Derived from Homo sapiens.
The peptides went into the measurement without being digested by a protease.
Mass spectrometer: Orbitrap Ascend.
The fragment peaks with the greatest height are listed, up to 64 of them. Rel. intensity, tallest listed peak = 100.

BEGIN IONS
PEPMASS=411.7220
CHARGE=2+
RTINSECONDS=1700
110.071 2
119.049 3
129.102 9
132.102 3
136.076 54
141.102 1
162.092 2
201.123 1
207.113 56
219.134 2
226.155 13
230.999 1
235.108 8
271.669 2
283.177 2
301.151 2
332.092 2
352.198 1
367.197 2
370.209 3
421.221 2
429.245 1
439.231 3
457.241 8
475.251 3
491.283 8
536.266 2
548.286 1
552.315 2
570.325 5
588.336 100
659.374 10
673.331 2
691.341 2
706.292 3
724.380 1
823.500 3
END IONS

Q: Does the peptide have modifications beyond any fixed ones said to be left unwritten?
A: No modification to report.

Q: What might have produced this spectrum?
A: YAPKGSSL
Match probability: 98%

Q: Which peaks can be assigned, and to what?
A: 132.10 [y1], 136.08 [imm(Y)], 201.12 [y2-H2O], 207.11 [a2], 219.13 [y2], 226.16 [internal PK], 235.11 [b2], 283.18 [internal PKG], 370.21 [internal PKGS], 457.24 [internal PKGSS], 491.28 [y5], 570.33 [y6-H2O], 588.34 [y6], 659.37 [y7], 673.33 [b7-H2O], 691.34 [b7]

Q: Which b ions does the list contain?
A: b2 and b7.

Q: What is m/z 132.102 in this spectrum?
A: The ion observed at m/z 132.102 is y1. It represents the last residue (L), charge 1+.

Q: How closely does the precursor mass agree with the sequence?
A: Expected m/z 411.7214; deviation +1.4 ppm.

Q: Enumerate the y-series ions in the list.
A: y1, y2, y5, y6 and y7.